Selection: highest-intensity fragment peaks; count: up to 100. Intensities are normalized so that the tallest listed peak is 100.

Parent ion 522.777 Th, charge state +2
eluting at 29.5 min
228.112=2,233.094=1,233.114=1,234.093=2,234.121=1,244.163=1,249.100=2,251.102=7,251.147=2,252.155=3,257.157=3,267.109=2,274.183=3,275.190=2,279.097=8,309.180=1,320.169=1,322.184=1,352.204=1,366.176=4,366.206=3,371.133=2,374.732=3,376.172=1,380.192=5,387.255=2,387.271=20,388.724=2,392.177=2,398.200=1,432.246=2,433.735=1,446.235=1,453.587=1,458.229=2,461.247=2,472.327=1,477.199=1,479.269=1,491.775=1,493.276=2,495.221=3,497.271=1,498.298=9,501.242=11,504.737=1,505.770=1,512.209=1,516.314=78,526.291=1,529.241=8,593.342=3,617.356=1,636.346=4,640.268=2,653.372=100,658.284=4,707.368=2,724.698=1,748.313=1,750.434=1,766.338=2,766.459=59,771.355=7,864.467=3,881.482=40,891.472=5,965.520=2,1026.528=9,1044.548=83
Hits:
1. YDLHEIVR, probability 99%
Modifications: none
Calculated monoisotopic mass: 1043.5400 Da
Share of listed intensity explained: 86%
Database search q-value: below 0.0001
Protein: Fructose-1,6-bisphosphatase (glpX, A0A0H3C840)
Position in protein: 261-268
Identified fragments:
  249.10 internal HE-H2O
  251.10 a2
  257.16 y2-NH3
  267.11 internal HE
  274.18 y2
  279.10 b2
  366.18 internal DLH
  374.73 y6-H2O²⁺
  380.19 internal LHE
  387.27 y3
  392.18 b3
  432.25 y7-H2O²⁺
  493.28 internal LHEI
  495.22 internal DLHE
  498.30 y4-H2O
  501.24 a4
  516.31 y4
  529.24 b4
  636.35 y5-NH3
  640.27 b5-H2O
  653.37 y5
  658.28 b5
  766.46 y6
  771.36 b6
  864.47 y7-NH3
  881.48 y7
  1044.55 precursor

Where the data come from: Organism(s): Caulobacter vibrioides NA1000. Experimental condition: strain: NA1000; material: whole cells. The protease here was trypsin. Which instrument? timsTOF Pro.